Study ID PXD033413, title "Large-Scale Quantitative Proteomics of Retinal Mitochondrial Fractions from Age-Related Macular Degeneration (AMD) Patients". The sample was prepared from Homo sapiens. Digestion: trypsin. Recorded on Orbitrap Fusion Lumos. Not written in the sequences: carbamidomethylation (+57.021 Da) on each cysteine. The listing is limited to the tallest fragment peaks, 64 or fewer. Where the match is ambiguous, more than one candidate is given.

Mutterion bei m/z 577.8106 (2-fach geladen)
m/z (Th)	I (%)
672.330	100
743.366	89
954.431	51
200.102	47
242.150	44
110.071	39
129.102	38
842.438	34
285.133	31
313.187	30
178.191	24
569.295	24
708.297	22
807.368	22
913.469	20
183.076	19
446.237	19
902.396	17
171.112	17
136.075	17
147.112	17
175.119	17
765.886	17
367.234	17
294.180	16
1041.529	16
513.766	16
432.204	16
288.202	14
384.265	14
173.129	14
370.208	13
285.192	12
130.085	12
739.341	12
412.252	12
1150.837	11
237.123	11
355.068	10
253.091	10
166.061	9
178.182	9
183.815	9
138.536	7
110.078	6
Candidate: LGAAVAPEGNQK
Confidence: 0.99
Mods: none | Formula: C49H83N15O17 | Calculated mass: 1153.6091 Da | Mass error: -2.2 ppm | Intensity explained: 52% | Backbone bonds with an ion: 8 of 11 | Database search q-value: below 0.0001 | Species: Homo sapiens | Order not shown by the fragments: P7-E8, G9-Q11
Peaks accounted for: 672.330 is y6, 743.366 is y7, 200.102 is int(GAA), 242.150 is b3, 129.102 is y1-H2O, 842.438 is y8, 313.187 is b4, 569.295 is precursor-NH3^2, 913.469 is y9, 446.237 is y4, 171.112 is b2, 147.112 is y1, 1041.529 is y11, 285.192 is a4, 130.085 is y1-NH3, 412.252 is b5